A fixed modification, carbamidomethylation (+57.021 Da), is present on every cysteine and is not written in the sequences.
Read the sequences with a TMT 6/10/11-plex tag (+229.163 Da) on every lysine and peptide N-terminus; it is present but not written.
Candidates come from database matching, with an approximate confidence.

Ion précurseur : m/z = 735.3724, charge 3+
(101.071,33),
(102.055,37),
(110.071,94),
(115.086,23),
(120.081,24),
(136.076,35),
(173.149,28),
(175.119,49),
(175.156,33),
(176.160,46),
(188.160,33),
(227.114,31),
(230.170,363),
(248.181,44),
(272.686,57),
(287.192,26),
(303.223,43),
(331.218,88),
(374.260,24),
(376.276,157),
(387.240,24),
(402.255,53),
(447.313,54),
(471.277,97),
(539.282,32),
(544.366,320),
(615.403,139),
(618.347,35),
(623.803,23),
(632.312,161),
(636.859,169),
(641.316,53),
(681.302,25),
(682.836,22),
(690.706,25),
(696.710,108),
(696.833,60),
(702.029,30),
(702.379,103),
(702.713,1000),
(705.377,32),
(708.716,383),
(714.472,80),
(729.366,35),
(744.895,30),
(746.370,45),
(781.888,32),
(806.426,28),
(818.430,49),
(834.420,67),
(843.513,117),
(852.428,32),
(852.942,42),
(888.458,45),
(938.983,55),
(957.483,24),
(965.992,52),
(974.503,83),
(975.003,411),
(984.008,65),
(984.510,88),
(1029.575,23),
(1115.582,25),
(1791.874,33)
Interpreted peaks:
ion	m/z
imm. E	102.055
imm. F	120.081
tag ion	230.170
y3(2+)	272.686
a1	303.223
b1	331.218
a2	374.260
y1	376.276
b2	402.255
y2	447.313
b3-H3PO4	471.277
b8-H3PO4(2+)	539.282
y3	544.366
y4	615.403
b4-H3PO4	618.347
b10-H3PO4(2+)	632.312
y10(2+)	636.859
b10(2+)	681.302
b11-H3PO4(2+)	696.833
precursor-H3PO4(3+)	702.713
b5-H3PO4	705.377
y5	714.472
precursor-H2O(3+)	729.366
y12(2+)	744.895
b12-H3PO4(2+)	746.370
b13-H3PO4(2+)	781.888
y13(2+)	818.430
b6-H3PO4	834.420
y6	843.513
y14-H3PO4(2+)	852.942
y15-H3PO4(2+)	888.458
y8	1029.575
Assignment: TAS(ph)FSESRADEVAPAK
Confidence: secure
Calculated mass: 2203.0928 Da
Error: +1.2 ppm
Explained intensity: 62%
Bond coverage: 12 of 15
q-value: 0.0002
From protein: ATP-citrate synthase (Acly, P16638)
Protein positions: 452-467
Residues the ladder does not order: S5-E6, S7-R8, A9-D10

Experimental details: The sample was obtained from Rattus norvegicus. Sample details: strain: INS-1E; material: cell lysate; medium: Krebs-Ringer bicarbonate HEPES buffer; extract: TiO2 phosphopeptide-enriched; multiplexed conditions: high glucose 16.7 mM and low glucose 2.5 mM at 5, 30 and 60 min. Digestion enzyme: trypsin. Tandem mass spectra were obtained on LTQ Orbitrap Elite.